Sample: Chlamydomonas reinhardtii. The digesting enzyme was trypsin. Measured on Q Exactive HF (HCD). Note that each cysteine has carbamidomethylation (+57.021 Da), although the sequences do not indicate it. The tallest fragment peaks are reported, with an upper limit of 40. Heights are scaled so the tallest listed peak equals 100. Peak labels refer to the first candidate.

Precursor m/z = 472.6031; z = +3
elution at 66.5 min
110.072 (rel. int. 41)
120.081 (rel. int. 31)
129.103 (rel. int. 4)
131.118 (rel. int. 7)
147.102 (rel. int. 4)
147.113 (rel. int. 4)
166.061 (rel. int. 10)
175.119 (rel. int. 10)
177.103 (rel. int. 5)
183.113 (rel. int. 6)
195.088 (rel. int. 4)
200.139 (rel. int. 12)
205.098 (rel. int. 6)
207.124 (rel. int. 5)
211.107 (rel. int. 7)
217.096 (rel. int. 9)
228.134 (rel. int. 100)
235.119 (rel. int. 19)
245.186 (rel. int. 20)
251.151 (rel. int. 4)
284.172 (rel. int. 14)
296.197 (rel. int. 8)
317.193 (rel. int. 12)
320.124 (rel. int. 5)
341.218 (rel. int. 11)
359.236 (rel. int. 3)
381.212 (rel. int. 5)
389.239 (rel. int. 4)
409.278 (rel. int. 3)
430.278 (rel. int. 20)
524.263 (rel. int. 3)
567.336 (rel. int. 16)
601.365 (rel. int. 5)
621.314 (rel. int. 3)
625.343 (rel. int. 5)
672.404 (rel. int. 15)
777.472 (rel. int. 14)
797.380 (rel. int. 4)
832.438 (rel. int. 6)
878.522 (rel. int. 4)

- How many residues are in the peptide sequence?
  Residues: 13.

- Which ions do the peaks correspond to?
  175.119: y1 +R; 317.193: y3 +AA; 430.278: y4 +L; 567.336: y5 +H; 284.172: y5^2; 777.472: y7 +PL; 389.239: y7^2; 878.522: y8 +T; 235.119: b2 +PH; 621.314: b6-H2O; 207.124: a2; 177.103: int(GF-CO); 195.088: int(HG); 205.098: int(GF); 251.151: int(LH); 110.072: H immonium; 120.081: F immonium

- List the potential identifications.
  PHGFVTPLHLAAR (0.99)